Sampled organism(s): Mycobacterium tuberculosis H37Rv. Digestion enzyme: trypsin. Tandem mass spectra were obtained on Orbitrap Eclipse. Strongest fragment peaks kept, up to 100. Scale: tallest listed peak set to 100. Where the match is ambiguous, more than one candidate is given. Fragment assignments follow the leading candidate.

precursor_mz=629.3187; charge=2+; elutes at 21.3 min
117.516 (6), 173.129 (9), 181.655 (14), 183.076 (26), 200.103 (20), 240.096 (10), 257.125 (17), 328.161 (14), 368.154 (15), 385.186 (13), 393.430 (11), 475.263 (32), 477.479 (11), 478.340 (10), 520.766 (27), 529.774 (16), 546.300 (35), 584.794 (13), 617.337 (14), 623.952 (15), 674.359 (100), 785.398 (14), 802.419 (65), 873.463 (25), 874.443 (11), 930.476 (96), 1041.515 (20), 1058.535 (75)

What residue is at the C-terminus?
The residue is arginine (R).

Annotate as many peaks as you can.
b2-NH3 at 183.076 | b2 at 200.103 | internal QQ at 257.125 | b3 at 328.161 | b4-NH3 at 368.154 | b4 at 385.186 | y5 at 475.263 | y12-H2O 2+ at 520.766 | y12 2+ at 529.774 | y6 at 546.300 | y13-H2O 2+ at 584.794 | y7 at 617.337 | y8 at 674.359 | y9-NH3 at 785.398 | y9 at 802.419 | y10 at 873.463 | y11 at 930.476 | y12-NH3 at 1041.515 | y12 at 1058.535

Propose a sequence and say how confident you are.
AQQGAQGAAGSGVR
Posterior probability: 99%
Not ruled out: n/a